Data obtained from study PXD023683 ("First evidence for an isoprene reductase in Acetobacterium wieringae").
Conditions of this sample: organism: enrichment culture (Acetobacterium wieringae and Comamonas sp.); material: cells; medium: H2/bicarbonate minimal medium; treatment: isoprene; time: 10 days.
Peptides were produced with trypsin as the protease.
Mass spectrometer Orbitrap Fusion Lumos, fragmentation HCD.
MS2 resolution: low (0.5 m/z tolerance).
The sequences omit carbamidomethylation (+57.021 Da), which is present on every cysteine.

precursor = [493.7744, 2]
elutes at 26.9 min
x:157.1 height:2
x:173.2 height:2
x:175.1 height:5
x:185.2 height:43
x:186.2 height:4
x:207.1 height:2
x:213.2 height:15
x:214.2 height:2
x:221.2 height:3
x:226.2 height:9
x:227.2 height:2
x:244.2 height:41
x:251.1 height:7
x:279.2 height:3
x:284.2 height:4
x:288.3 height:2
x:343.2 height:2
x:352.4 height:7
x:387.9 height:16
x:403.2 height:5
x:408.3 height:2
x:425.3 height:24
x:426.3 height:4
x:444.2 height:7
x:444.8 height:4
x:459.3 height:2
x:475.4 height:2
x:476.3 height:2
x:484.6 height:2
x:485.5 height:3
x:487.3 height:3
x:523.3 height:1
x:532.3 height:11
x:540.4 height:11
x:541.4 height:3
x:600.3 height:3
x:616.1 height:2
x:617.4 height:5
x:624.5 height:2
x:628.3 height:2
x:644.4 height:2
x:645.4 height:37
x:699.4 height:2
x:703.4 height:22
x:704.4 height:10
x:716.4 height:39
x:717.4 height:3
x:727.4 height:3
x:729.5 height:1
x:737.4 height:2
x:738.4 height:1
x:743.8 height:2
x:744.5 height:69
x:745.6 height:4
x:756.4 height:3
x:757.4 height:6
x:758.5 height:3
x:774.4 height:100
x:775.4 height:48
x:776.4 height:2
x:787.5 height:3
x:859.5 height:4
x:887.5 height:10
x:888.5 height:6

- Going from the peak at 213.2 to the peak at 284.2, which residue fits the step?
  Delta = 71.0; match: alanine (A) (residue mass 71.0).

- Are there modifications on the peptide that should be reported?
  The answer is no.

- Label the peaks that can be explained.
  774.4	y6
775.4	y6 M+1
185.2	a2
425.3	y3
703.4	y5
387.9	y6++
213.2	b2
540.4	y4
887.5	y7
704.4	y5 M+1
352.4	y5++
757.4	y6-NH3
888.5	y7 M+1
175.1	y1
284.2	b3
426.3	y3 M+1
541.4	y4 M+1
756.4	y6-H2O
758.5	y6-NH3 M+1
288.3	y2
157.1	y1-H2O
699.4	b6

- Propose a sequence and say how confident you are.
  VIAYDHLR (very high)